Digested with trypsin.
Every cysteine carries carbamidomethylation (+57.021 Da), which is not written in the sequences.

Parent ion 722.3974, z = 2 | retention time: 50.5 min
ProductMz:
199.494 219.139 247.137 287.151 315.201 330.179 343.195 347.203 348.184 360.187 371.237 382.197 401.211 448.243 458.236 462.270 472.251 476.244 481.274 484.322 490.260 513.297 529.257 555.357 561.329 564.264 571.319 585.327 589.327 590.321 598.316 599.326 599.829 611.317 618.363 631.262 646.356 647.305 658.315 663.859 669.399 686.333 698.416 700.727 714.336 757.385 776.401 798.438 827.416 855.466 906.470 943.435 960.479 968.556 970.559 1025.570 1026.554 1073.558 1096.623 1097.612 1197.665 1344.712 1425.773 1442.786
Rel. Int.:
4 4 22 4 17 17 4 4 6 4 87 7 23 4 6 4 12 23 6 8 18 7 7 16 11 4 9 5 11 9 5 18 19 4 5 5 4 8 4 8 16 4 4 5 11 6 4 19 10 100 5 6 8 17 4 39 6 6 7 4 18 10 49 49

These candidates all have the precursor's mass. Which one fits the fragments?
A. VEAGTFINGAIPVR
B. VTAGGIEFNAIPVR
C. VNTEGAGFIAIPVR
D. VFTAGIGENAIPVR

VFTAGIGENAIPVR, listed as D. Matched b and y ions by option: 6 for A, 7 for B, 6 for C and 18 for D.

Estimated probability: 99%
Peak identities: b3-H2O (330.179); TAGI internal (343.195); y3 (371.237); b4-H2O (401.211); b5-H2O (458.236); b5 (476.244); y4 (484.322); y10^2 (513.297); y5 (555.357); b6-H2O (571.319); b6 (589.327); y12-H2O^2 (590.321); y12^2 (599.326); y12^2 M+1 (599.829); a7 (618.363); b7 (646.356); y13-H2O^2 (663.859); y6 (669.399); b8-H2O (757.385); y7 (798.438); y8 (855.466); b10-NH3 (943.435); b10 (960.479); y9 (968.556); y10 (1025.570); b11 (1073.558); y11 (1096.623); y12 (1197.665); y13 (1344.712)